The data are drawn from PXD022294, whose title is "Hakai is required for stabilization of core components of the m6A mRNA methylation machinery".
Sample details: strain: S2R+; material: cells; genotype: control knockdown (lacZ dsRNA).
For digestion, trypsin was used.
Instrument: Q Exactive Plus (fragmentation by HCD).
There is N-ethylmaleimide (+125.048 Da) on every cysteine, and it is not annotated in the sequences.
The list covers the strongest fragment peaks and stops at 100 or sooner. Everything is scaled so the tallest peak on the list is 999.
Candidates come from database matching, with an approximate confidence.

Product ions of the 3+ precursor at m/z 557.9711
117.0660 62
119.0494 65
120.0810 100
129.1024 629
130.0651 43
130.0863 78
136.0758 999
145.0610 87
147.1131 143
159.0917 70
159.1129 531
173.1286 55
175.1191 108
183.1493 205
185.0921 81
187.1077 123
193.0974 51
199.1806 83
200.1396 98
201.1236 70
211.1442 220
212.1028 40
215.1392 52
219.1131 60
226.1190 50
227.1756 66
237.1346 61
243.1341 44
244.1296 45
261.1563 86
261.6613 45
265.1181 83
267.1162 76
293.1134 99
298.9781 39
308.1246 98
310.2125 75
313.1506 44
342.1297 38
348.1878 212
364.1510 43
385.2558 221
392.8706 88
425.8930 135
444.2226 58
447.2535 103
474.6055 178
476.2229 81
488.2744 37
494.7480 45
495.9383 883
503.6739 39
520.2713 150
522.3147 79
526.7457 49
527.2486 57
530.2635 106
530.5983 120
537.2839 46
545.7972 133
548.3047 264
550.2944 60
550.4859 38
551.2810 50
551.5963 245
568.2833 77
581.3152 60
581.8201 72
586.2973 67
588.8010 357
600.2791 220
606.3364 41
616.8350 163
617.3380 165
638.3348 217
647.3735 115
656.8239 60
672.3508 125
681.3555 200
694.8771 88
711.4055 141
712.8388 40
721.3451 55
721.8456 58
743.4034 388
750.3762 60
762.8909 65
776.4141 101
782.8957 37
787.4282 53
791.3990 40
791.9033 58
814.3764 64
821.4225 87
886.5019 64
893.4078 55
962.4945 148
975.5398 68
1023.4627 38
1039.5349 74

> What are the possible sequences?
SVPIVHGAEM(ox)IHPLR [99%]

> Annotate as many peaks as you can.
a2	159.11
y1	175.12
b2	187.11
y4 2+	261.66
y3	385.26
y9-CH4SO 2+	488.27
y13 3+	495.94
y9 2+	520.27
y4	522.31
y10 2+	588.80
y11-CH4SO 2+	606.34
y11 2+	638.33
y12 2+	694.88
y13-CH4SO 2+	711.41
y13 2+	743.40
y9-CH4SO	975.54
y9	1039.53
Likely also present: SGYEAAKWEVTVSNK, charge 3, m/z 556.95; its peaks: b2 145.06, y1 147.11, y2 261.16, b3 308.12, y3 348.19, y4 447.25, y5 548.30, y6 647.37, y7 776.41, y8 962.49